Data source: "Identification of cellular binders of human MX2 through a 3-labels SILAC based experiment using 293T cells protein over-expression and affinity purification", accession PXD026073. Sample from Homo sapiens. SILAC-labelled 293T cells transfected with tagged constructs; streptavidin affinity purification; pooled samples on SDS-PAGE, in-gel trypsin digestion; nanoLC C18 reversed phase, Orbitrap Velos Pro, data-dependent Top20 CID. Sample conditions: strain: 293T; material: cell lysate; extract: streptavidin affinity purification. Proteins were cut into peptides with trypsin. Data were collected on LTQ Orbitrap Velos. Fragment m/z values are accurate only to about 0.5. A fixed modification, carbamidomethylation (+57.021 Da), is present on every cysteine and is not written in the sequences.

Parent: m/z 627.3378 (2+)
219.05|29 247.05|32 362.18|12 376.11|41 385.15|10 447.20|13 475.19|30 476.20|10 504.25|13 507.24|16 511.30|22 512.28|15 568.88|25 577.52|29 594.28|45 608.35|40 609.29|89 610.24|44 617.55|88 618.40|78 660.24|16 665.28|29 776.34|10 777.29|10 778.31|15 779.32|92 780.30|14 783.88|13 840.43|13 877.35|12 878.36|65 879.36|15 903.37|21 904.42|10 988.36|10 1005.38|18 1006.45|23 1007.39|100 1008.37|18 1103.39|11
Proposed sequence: VFEVNASNLEK(+4.03)
Match probability: 0.99
Organism: Homo sapiens
Residues the ladder does not order: V1-F2, N8-E10
Peaks accounted for:
a2	219.05
b2	247.05
b3	376.11
a4	447.20
b4	475.19
b4 isotope	476.20
y9++	504.25
y4	507.24
y10-H2O++	568.88
y5	594.28
b6	660.24
y6	665.28
y7	779.32
y7 isotope	780.30
y8	878.36
y8 isotope	879.36
y9	1007.39
y9 isotope	1008.37
b10	1103.39